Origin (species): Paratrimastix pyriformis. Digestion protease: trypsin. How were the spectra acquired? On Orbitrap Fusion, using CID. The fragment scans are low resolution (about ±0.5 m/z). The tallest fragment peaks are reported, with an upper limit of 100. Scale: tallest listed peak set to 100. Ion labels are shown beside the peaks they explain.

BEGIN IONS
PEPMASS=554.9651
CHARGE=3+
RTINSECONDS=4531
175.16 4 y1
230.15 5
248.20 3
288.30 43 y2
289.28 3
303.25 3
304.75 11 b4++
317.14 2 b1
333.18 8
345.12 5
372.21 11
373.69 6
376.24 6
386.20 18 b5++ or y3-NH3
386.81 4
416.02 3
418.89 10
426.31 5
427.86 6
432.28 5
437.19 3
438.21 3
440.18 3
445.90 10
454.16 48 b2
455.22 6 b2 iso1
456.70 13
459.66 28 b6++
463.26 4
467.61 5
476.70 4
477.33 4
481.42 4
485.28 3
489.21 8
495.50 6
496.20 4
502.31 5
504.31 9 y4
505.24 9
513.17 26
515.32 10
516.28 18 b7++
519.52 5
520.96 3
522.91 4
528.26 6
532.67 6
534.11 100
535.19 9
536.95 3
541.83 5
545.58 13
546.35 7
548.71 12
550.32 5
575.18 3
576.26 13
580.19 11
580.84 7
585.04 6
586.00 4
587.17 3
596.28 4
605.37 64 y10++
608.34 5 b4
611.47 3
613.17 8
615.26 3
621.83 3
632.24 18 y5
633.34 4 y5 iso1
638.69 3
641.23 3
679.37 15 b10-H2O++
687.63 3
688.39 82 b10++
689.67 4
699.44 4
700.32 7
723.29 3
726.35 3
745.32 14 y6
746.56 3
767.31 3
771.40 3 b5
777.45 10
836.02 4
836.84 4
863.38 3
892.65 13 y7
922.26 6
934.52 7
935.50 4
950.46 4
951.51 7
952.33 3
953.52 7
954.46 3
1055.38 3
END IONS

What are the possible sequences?
1. (tmt)-SHPGYFLQTDLR | 99%

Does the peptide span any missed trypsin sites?
The peptide contains none.

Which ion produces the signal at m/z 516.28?
The ion b7++ accounts for m/z 516.28: the first 7 residues (SHPGYFL), charge 2+.